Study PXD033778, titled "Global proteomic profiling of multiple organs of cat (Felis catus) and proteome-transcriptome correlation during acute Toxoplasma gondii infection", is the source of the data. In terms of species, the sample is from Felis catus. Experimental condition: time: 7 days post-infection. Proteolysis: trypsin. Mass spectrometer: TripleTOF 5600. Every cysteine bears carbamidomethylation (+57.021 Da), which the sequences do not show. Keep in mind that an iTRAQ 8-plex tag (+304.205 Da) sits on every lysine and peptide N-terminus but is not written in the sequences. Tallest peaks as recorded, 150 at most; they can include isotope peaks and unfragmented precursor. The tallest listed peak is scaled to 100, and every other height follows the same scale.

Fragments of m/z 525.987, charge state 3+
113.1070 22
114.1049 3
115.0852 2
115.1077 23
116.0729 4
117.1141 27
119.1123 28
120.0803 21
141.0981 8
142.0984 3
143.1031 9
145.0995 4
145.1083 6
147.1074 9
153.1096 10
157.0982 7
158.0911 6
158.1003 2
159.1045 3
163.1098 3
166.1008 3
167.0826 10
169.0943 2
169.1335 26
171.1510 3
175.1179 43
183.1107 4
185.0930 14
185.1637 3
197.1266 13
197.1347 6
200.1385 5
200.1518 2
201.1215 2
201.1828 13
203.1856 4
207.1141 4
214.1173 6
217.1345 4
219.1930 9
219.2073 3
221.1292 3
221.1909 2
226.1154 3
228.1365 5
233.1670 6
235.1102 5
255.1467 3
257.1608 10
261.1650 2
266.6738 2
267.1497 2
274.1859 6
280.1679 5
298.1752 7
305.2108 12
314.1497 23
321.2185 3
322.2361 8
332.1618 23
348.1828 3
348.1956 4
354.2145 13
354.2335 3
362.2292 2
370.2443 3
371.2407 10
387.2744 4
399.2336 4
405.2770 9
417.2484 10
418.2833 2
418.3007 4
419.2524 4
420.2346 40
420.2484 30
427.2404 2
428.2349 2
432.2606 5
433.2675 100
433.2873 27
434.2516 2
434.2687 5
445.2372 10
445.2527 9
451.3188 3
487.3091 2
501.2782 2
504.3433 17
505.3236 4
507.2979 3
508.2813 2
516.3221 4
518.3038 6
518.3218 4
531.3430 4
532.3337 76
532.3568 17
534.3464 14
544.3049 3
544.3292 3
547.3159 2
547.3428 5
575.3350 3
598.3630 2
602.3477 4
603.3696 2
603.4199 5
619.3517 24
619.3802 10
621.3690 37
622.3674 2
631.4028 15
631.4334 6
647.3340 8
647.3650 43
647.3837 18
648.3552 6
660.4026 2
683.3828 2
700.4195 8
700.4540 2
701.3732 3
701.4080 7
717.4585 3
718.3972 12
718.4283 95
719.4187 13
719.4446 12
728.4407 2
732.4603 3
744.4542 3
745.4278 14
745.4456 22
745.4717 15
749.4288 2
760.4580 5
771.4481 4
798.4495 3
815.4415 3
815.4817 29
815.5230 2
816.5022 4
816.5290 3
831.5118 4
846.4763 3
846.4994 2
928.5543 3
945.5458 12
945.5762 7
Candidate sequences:
  EILGRGVSSVVR	low, 55%
  something unlisted	low, 45%
Observed mass: 1574.939 Da
Peak identities:
113.1070,reporter
114.1049,reporter
115.1077,reporter
117.1141,reporter
119.1123,reporter
158.0911,y1-NH3
175.1179,y1
257.1608,y2-NH3
274.1859,y2
305.2108,tag ion
434.2516,b1
547.3159,y5
547.3428,b2
602.3477,b9++
701.4080,b11++
Further peaks fit a co-eluting peptide: DLNLPVTFPVR (3+, m/z 525.64): y3 371.2407, y4 518.3038, y5 619.3517, b3 647.3650, y8 928.5543